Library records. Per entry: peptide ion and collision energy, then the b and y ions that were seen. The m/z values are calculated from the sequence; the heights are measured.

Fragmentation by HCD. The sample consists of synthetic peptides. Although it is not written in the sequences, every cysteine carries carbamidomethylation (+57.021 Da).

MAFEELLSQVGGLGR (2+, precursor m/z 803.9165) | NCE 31
175.119 80 y1
203.085 140 b2
232.140 100 y2
350.153 120 b3
402.246 30 y4
459.267 320 y5
479.196 70 b4
558.336 250 y6
608.238 90 b5
686.394 440 y7
721.323 120 b6
773.426 999 y8
886.510 589 y9
999.595 320 y10
1128.637 230 y11
1257.680 150 y12
1404.748 80 y13

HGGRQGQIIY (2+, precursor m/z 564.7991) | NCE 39
182.081 170 y1
195.088 120 b2
252.109 10 b3
295.165 50 y2
297.149 40 b6 2+
361.178 999 b7 2+
408.210 30 b4
417.720 260 b8 2+
474.262 30 b9 2+
536.269 10 b5
593.290 50 b6
721.349 330 b7
834.433 110 b8
934.510 30 y8
991.532 160 y9

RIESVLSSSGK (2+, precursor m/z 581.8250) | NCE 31
147.113 999 y1
204.134 833 y2
291.166 666 y3
378.198 333 y4
465.230 333 y5
585.336 500 b5
698.420 666 b6
785.452 500 b7
872.484 333 b8
893.457 166 y9
959.516 500 b9
1016.537 500 b10

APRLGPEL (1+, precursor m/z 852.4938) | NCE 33
169.097 154 b2
325.198 615 b3
358.197 500 y3
415.219 192 y4
438.282 192 b4
495.304 269 b5
528.303 269 y5
684.404 730 y6
721.399 999 b7
781.457 154 y7

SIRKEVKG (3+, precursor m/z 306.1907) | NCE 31
179.116 60 b3 2+
201.123 220 b2
204.134 869 y2
243.163 350 b4 2+
280.674 50 y5 2+
303.203 310 y3
307.685 350 b5 2+
357.224 589 b3
358.724 999 y6 2+
415.266 719 y7 2+
432.245 110 y4
485.319 819 b4
560.340 100 y5
614.362 480 b5
713.430 90 b6

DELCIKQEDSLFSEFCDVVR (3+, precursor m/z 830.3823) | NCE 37
175.119 390 y1
245.077 609 b2
274.187 130 y2
358.161 270 b3
373.256 340 y3
488.283 150 y4
518.192 170 b4
631.276 140 b5
648.313 420 y5
795.382 739 y6
887.429 90 b7
924.424 410 y7
1011.456 999 y8
1016.472 100 b8
1158.525 579 y9
1218.531 80 b10

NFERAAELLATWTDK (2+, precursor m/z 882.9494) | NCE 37
147.113 619 y1
262.140 799 y2
363.187 999 y3
391.161 40 b3
409.693 80 b7 2+
466.235 290 b8 2+
522.777 80 b9 2+
547.262 150 b4
549.267 450 y4
558.296 30 b10 2+
608.820 30 b11 2+
618.299 60 b5
650.314 230 y5
689.337 100 b6
721.352 180 y6
818.379 889 b7
834.436 60 y7
931.463 929 b8
1044.547 619 b9
1076.562 30 y9
1115.584 639 b10
1216.632 569 b11
1218.636 30 y11
1374.738 360 y12
1402.711 90 b12
1618.786 110 b14

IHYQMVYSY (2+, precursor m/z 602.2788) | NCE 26
182.081 689 y1
251.150 100 b2
269.113 959 y2
337.160 20 b5 2+
386.694 70 b6 2+
414.214 80 b3
432.177 180 y3
468.226 30 b7 2+
511.742 80 b8 2+
542.272 130 b4
673.313 400 b5
772.381 999 b6
935.444 649 b7
1022.476 250 b8

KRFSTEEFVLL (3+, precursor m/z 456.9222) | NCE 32
132.102 999 y1
245.186 300 y2
285.203 40 b2
432.272 30 b3
439.722 410 b7 2+
513.256 669 b8 2+
519.304 30 b4
562.790 200 b9 2+
620.365 20 y5
749.408 170 y6
850.456 60 y7
878.437 609 b7
1025.505 669 b8
1124.573 260 b9

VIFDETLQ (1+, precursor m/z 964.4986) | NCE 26
147.076 278 y1
213.160 291 b2
260.160 278 y2
361.208 111 y3
475.255 389 b4
490.251 125 y4
604.298 416 b5
705.345 999 b6
752.346 236 y6
818.429 389 b7

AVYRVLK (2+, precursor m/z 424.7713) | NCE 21
147.113 679 y1
171.113 539 b2
245.642 10 b4 2+
260.197 120 y2
295.176 60 b5 2+
339.719 230 y5 2+
351.719 40 b6 2+
359.265 40 y3
389.253 280 y6 2+
490.277 70 b4
515.366 90 y4
589.346 210 b5
678.430 999 y5
702.430 739 b6
777.498 50 y6